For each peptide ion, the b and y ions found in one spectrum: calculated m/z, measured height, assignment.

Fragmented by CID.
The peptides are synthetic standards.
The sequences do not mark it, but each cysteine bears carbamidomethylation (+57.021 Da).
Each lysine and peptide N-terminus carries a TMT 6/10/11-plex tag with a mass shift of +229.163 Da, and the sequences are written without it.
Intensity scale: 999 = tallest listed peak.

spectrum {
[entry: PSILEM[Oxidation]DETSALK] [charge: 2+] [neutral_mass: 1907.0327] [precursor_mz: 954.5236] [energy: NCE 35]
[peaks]
{376.276, 476} (y1+)
{414.255, 214} (b2+)
{489.360, 238} (y2+)
{527.339, 428} (b3+)
{560.397, 178} (y3+)
{640.423, 440} (b4+)
{647.429, 238} (y4+)
{747.900, 24} (y11++)
{748.477, 416} (y5+)
{769.466, 619} (b5+)
{877.519, 999} (y6+)
{916.501, 95} (b6+)
{992.546, 226} (y7+)
{1031.528, 440} (b7+)
{1139.582, 190} (y8+)
{1160.571, 166} (b8+)
{1261.618, 83} (b9+)
{1268.624, 190} (y9+)
{1348.650, 59} (b10+)
{1381.708, 250} (y10+)
{1419.688, 95} (b11+)
{1494.792, 36} (y11+)
{1532.771, 202} (b12+)
{1581.824, 24} (y12+)
}

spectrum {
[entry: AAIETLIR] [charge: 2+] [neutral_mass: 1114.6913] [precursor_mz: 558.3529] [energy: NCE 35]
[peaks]
{175.119, 320} (y1+)
{288.203, 60} (y2+)
{301.207, 330} (b1+)
{372.244, 290} (b2+)
{401.287, 70} (y3+)
{485.328, 360} (b3+)
{502.335, 879} (y4+)
{614.371, 869} (b4+)
{631.377, 190} (y5+)
{715.419, 579} (b5+)
{744.461, 260} (y6+)
{815.499, 490} (y7+)
{828.503, 999} (b6+)
{941.587, 619} (b7+)
}

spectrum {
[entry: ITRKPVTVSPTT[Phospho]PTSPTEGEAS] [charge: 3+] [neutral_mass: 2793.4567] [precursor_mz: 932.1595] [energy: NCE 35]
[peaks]
{300.705, 11} (b3++)
{343.254, 11} (b1+)
{479.334, 22} (b4++)
{577.395, 34} (b6++)
{593.241, 56} (y6+)
{600.403, 22} (b3+)
{627.919, 34} (b7++)
{677.453, 11} (b8++)
{690.294, 202} (y7+)
{769.495, 45} (b10++)
{777.326, 135} (y8+)
{820.019, 269} (b11++)
{878.374, 56} (y9+)
{910.526, 67} (b12++)
{957.661, 135} (b4+)
{975.427, 168} (y10+)
{1009.576, 370} (b14++)
{1053.092, 999} (b15++)
{1101.619, 45} (b16++)
{1152.142, 45} (b17++)
{1153.782, 11} (b6+)
{1156.441, 45} (y11+)
{1216.664, 56} (b18++)
{1245.174, 34} (b19++)
{1257.488, 11} (y12+)
{1309.696, 34} (b20++)
{1353.898, 11} (b8+)
{1354.541, 34} (y13+)
{1441.573, 22} (y14+)
}

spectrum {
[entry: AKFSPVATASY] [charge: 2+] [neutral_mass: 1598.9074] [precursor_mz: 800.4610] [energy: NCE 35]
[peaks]
{269.113, 30} (y2+)
{301.207, 10} (b1+)
{495.313, 20} (b5++)
{512.235, 10} (y5+)
{544.847, 360} (b6++)
{580.366, 579} (b7++)
{630.889, 559} (b8++)
{658.465, 70} (b2+)
{666.408, 579} (b9++)
{708.356, 70} (y7+)
{709.924, 999} (b10++)
{805.534, 20} (b3+)
{892.566, 130} (b4+)
{1088.687, 120} (b6+)
{1159.724, 120} (b7+)
{1260.772, 30} (b8+)
{1299.715, 10} (y10+)
{1331.809, 20} (b9+)
}

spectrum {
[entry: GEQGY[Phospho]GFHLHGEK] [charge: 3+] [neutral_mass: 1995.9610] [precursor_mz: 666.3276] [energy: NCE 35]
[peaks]
{287.192, 10} (b1+)
{350.203, 160} (y4++)
{376.276, 210} (y1+)
{406.745, 60} (y5++)
{416.234, 90} (b2+)
{475.274, 130} (y6++)
{505.318, 140} (y2+)
{544.293, 130} (b3+)
{548.809, 20} (y7++)
{562.340, 799} (y3+)
{577.319, 50} (y8++)
{593.250, 999} (b8++)
{601.314, 80} (b4+)
{649.792, 350} (b9++)
{698.834, 40} (y9++)
{699.399, 819} (y4+)
{718.322, 300} (b10++)
{727.345, 50} (y10++)
{746.832, 90} (b11++)
{791.374, 10} (y11++)
{811.354, 140} (b12++)
{812.483, 260} (y5+)
{844.344, 50} (b5+)
{855.896, 10} (y12++)
{901.365, 70} (b6+)
{949.542, 20} (y6+)
{1048.434, 300} (b7+)
{1185.493, 90} (b8+)
{1298.577, 70} (b9+)
}

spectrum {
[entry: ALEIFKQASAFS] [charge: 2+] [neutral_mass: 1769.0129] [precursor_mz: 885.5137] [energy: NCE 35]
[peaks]
{301.207, 40} (b1+)
{414.291, 50} (b2+)
{543.334, 170} (b3+)
{557.808, 50} (y8++)
{580.876, 70} (b6++)
{610.283, 30} (y6+)
{614.350, 20} (y9++)
{644.905, 160} (b7++)
{656.418, 70} (b4+)
{678.872, 30} (y10++)
{680.424, 310} (b8++)
{723.940, 470} (b9++)
{735.414, 30} (y11++)
{759.458, 300} (b10++)
{803.486, 100} (b5+)
{832.992, 999} (b11++)
{967.541, 80} (y7+)
{1114.609, 100} (y8+)
{1160.744, 30} (b6+)
{1227.693, 80} (y9+)
{1288.803, 30} (b7+)
{1356.736, 50} (y10+)
{1359.840, 20} (b8+)
{1469.820, 40} (y11+)
}

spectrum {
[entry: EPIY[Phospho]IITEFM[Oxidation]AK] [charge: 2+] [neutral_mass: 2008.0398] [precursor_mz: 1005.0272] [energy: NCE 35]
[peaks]
{359.213, 899} (b1+)
{376.276, 519} (y1+)
{447.313, 190} (y2+)
{456.266, 80} (b2+)
{486.257, 150} (y6++)
{542.799, 30} (y7++)
{569.350, 140} (b3+)
{594.348, 90} (y3+)
{599.341, 320} (y8++)
{720.856, 90} (y9++)
{741.417, 470} (y4+)
{777.398, 160} (y10++)
{812.379, 220} (b4+)
{825.924, 360} (y11++)
{870.459, 519} (y5+)
{925.463, 779} (b5+)
{971.507, 709} (y6+)
{1038.547, 380} (b6+)
{1084.591, 270} (y7+)
{1139.595, 110} (b7+)
{1197.675, 180} (y8+)
{1268.638, 380} (b8+)
{1415.706, 200} (b9+)
{1440.705, 90} (y9+)
{1553.789, 110} (y10+)
{1562.741, 120} (b10+)
{1633.779, 260} (b11+)
{1650.842, 999} (y11+)
}

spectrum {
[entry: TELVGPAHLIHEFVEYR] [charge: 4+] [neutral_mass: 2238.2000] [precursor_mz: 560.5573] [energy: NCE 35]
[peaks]
{175.119, 13} (y1+)
{283.650, 13} (y4++)
{331.218, 13} (b1+)
{338.182, 302} (y2+)
{357.184, 13} (y5++)
{364.854, 13} (y8+++)
{460.260, 223} (b2+)
{467.225, 184} (y3+)
{471.914, 13} (y11+++)
{517.795, 53} (b8++)
{546.777, 223} (y8++)
{566.293, 118} (y4+)
{573.345, 644} (b3+)
{574.337, 263} (b9++)
{603.319, 66} (y9++)
{630.879, 131} (b10++)
{671.849, 158} (y10++)
{672.413, 565} (b4+)
{689.037, 26} (b16+++)
{699.409, 250} (b11++)
{707.367, 92} (y11++)
{713.362, 197} (y5+)
{729.434, 263} (b5+)
{755.894, 592} (y12++)
{763.930, 92} (b12++)
{784.404, 999} (y13++)
{833.939, 105} (y14++)
{837.464, 26} (b13++)
{842.404, 79} (y6+)
{897.524, 26} (b7+)
{979.463, 26} (y7+)
{1092.547, 26} (y8+)
}

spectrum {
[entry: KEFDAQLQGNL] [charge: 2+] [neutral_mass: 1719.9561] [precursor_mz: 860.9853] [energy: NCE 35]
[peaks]
{431.225, 30} (y4+)
{544.309, 40} (y5+)
{587.428, 40} (b1+)
{589.335, 290} (b6++)
{645.877, 240} (b7++)
{672.367, 100} (y6+)
{709.906, 859} (b8++)
{716.471, 90} (b2+)
{738.417, 270} (b9++)
{743.405, 50} (y7+)
{795.438, 999} (b10++)
{978.566, 270} (b4+)
{1049.603, 60} (b5+)
{1134.543, 10} (y10+)
{1177.662, 150} (b6+)
{1290.746, 120} (b7+)
}

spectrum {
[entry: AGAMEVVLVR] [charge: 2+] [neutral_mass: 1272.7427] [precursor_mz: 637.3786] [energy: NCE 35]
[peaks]
{274.187, 60} (y2+)
{301.207, 210} (b1+)
{358.229, 130} (b2+)
{387.271, 70} (y3+)
{429.266, 210} (b3+)
{486.340, 70} (y4+)
{487.279, 10} (y9++)
{560.306, 230} (b4+)
{585.408, 699} (y5+)
{689.349, 989} (b5+)
{714.451, 140} (y6+)
{788.417, 999} (b6+)
{845.491, 230} (y7+)
{887.486, 939} (b7+)
{916.528, 100} (y8+)
{973.550, 609} (y9+)
{1000.570, 719} (b8+)
{1099.638, 380} (b9+)
}

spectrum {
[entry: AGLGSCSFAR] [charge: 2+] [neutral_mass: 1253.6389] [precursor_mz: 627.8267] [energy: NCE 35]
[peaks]
{246.156, 30} (y2+)
{301.207, 310} (b1+)
{358.229, 330} (b2+)
{393.224, 60} (y3+)
{471.313, 470} (b3+)
{477.727, 10} (y9++)
{480.257, 120} (y4+)
{528.334, 240} (b4+)
{615.366, 250} (b5+)
{640.287, 100} (y5+)
{727.319, 160} (y6+)
{775.397, 280} (b6+)
{784.341, 739} (y7+)
{862.429, 589} (b7+)
{897.425, 240} (y8+)
{954.446, 999} (y9+)
{1009.497, 519} (b8+)
{1080.535, 669} (b9+)
}

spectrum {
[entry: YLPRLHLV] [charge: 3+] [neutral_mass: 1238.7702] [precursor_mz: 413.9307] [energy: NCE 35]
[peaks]
{231.170, 50} (y2+)
{368.229, 10} (y3+)
{380.239, 20} (b4++)
{393.234, 30} (b1+)
{436.781, 20} (b5++)
{505.311, 999} (b6++)
{506.318, 809} (b2+)
{561.853, 579} (b7++)
}